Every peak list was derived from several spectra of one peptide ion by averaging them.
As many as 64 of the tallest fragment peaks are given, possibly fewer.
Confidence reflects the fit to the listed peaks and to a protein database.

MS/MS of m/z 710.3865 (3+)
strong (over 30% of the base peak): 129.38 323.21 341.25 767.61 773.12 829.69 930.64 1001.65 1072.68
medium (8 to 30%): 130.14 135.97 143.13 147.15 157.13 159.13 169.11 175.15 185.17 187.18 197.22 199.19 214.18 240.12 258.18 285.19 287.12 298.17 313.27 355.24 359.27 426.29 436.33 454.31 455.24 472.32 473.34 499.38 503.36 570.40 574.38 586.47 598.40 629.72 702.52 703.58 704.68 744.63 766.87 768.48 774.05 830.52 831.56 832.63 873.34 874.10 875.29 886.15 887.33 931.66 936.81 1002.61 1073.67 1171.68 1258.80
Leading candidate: GVTTIIGGGDSVAAVEKAGLADK
Chance of being right: 99%
Also possible: none found
Formula: C91H157N25O33 | Intensity explained: 57% | Cleavages seen: 16 of 22 | Order not shown by the fragments: G1-V2, G8-D10, G19-D22
Annotation:
y1 +K	147.15
y5	503.36
y6 +A	574.38
y7 +K	702.52
y8 +E	831.56
y9 +V	930.64
y10 +A	1001.65
y11 +A	1072.68
y12 +V	1171.68
y12^2+	586.47
y13 +S	1258.80
y16^2+ +GGD	744.63
y17^2+ +G	773.12
y18^2+ +I	829.69
y19^2+ +I	886.15
y20^2+ +T	936.81
b2 +GV	157.13
b3 +T	258.18
b4 +T	359.27
b5 +I	472.32
b3-18	240.12
b4-18	341.25
b5-18	454.31
y7 13C	703.58
y8 13C	832.63
y9 13C	931.66
y10 13C	1002.61
y11 13C	1073.67

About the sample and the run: The sample was taken from Zea mays. Peptide fragmentation: HCD. Low-resolution MS/MS; allow 0.5 m/z on fragment masses.